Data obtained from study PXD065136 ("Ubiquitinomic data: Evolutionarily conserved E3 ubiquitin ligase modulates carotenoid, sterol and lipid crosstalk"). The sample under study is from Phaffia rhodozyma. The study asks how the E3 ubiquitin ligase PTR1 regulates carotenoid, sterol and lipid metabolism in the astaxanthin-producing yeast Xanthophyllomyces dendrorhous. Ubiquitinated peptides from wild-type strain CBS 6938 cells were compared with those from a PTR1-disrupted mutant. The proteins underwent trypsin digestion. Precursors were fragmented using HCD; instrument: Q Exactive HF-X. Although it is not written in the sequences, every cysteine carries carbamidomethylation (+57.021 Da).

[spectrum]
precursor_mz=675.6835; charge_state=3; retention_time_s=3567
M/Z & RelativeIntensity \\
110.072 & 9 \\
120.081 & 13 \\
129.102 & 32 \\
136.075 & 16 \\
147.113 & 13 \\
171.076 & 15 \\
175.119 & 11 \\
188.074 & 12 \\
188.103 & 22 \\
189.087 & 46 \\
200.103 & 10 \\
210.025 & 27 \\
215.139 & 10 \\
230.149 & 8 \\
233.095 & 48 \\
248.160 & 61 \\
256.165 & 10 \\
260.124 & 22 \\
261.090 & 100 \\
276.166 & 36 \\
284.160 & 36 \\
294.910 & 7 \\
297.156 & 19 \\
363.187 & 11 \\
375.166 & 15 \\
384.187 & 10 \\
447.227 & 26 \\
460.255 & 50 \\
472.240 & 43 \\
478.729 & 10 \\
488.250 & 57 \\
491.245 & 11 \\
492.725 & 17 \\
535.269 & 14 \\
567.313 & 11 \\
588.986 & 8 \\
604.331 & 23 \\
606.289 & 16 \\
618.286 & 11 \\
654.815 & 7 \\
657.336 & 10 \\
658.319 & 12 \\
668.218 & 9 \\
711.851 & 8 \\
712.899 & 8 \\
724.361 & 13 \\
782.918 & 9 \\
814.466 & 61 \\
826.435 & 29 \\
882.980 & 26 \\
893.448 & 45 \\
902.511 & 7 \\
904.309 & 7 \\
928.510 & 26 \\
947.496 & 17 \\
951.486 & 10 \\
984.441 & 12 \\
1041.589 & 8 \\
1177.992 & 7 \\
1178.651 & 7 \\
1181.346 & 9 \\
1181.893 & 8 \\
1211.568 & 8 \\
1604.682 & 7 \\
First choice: MEISKEEHLNPILQDTK, probability 0.99
Calculated monoisotopic mass: 2024.0248 Da
Intensity explained: 45%
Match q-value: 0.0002
Protein match: Inorganic pyrophosphatase (A0A0F7SJ82)
Measured neutral mass: 2024.029 Da
Ions assigned: Imm-H (110.07) | y1-H2O (129.10) | y1 (147.11) | y2-H2O (230.15) | a2 (233.10) | y2 (248.16) | b2 (261.09) | y3 (363.19) | y4 (491.25) | b8(2+) (492.73) | PILQD internal (567.31) | y15(3+) (588.99) | y5 (604.33) | b10(2+) (606.29) | b11(2+) (654.82) | y13(2+) (782.92) | y7 (814.47) | y14(2+) (826.44) | y15(2+) (882.98) | y8 (928.51) | y16(2+) (947.50) | b8 (984.44) | y9 (1041.59) | y10 (1178.65) | b10 (1211.57)